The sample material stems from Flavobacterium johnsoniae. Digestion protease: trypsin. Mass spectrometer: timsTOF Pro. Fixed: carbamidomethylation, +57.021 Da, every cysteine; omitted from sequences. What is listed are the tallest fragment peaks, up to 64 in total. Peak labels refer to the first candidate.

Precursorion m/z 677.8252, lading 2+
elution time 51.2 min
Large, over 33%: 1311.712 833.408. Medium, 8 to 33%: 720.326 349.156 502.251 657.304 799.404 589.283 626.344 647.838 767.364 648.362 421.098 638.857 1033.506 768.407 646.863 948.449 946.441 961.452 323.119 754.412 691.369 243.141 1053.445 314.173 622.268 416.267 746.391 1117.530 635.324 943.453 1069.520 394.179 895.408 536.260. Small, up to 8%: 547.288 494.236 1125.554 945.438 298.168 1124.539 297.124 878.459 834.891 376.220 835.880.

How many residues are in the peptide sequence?
11 amino acid residues.

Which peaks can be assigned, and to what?
y4 (502.251), y5 (589.283), y6 (720.326), y7 (833.408), y9 (1124.539), b3 (394.179), b5 (635.324), y8-H2O (943.453)

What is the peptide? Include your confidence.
{"VMYQLMSPEEK": "99%"}

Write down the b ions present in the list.
b3 and b5.

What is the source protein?
Cytochrome c oxidase cbb3-type subunit 3 (SAMN05444388_105283, A0A1M7BGB3), residues 64 to 74 (shared; other genes: 1).